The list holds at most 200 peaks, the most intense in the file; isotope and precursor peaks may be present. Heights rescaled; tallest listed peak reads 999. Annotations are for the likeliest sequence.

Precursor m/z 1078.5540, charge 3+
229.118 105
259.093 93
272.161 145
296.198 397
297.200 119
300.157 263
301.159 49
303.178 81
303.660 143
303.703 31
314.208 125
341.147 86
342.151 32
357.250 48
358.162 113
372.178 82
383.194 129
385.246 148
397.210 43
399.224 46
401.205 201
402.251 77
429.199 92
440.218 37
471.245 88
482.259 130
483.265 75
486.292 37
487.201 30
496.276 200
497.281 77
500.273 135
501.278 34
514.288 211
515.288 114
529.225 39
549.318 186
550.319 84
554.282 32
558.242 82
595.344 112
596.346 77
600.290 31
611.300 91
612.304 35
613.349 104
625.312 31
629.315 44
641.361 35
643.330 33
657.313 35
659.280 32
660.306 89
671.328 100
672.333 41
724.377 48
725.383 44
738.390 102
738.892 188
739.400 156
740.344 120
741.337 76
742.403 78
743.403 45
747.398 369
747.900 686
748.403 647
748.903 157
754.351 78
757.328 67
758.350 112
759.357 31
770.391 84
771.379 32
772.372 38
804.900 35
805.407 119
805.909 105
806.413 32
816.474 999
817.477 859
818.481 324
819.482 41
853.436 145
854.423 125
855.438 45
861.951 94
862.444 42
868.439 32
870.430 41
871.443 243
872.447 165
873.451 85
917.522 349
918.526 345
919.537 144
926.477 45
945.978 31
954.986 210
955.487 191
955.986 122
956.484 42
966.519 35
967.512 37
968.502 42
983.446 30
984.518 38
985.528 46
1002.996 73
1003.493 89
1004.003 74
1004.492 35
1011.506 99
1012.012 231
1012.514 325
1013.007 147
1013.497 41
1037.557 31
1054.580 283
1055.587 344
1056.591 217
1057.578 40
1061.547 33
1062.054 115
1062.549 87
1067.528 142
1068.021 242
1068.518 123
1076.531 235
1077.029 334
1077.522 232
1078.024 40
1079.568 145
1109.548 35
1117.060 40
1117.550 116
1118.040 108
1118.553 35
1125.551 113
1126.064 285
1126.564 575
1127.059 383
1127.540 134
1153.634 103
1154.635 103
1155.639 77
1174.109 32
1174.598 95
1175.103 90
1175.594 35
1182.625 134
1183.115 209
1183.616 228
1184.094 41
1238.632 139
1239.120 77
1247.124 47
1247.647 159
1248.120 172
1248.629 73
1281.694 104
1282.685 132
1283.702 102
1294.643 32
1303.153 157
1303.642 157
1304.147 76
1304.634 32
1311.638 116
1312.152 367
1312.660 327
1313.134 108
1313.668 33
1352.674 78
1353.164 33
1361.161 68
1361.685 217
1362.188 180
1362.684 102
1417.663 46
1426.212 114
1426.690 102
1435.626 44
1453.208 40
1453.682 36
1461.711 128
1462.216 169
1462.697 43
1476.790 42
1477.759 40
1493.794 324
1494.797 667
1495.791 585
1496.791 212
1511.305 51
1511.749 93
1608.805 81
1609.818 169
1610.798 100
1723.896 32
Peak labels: no ion series assigned
Rank 1: unidentified
Neutral mass: 3232.640 Da

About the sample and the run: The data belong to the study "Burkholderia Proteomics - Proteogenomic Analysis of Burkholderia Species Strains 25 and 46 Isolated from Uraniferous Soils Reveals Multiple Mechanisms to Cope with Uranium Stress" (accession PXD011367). The sample under study is from Burkholderia sp. H5.7(2011). Recorded for this sample: strain: SRS-46; genome: SAMN08567954; material: cells; treatment: uranyl nitrate; dose: 1000 µM uranium; time: 1 day; medium: 4 M medium with 0.04% yeast extract. The sample was digested using trypsin. Instrument of acquisition: Q Exactive.